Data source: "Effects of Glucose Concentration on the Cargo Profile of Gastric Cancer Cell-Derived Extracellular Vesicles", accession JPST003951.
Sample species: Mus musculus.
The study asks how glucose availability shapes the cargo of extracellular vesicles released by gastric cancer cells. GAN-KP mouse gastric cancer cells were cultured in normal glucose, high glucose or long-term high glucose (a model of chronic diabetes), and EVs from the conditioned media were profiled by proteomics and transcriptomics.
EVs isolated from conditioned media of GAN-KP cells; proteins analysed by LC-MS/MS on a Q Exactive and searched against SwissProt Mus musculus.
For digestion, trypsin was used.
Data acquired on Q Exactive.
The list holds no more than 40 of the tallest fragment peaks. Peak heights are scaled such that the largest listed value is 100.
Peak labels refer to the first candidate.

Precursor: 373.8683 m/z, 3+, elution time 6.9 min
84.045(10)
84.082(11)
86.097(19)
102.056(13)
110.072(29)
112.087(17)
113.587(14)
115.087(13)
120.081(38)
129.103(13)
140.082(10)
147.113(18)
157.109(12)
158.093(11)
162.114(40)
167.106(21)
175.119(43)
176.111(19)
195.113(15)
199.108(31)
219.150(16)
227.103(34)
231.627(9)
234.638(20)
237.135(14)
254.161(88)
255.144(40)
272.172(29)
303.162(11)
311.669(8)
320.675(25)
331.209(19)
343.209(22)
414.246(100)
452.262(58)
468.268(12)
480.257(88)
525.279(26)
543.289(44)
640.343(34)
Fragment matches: immonium E-H2O at 84.045, immonium E at 102.056, immonium R-NH3 at 112.087, y1-H2O at 157.109, y1-NH3 at 158.093, b3-H2O++ at 167.106, y1 at 175.119, b3++ at 176.111, int. PP at 195.113, int. PE-CO at 199.108, int. PE at 227.103, b4-H2O++ at 231.627, b2-NH3 at 237.135, b2 at 254.161, y2-NH3 at 255.144, y2 at 272.172, y6-H2O++ at 311.669, y6++ at 320.675, y3 at 343.209, y4 at 414.246, a4 at 452.262, b4 at 480.257, y5-H2O at 525.279, y5 at 543.289, y6 at 640.343
Peptide call: RPPEPEAAPR - 0.99
Monoisotopic mass: 1118.5833 Da
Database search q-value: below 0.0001
Protein: Fibulin-2 (Fbln2, P37889)
Position in protein: 556-565
Organism: Mus musculus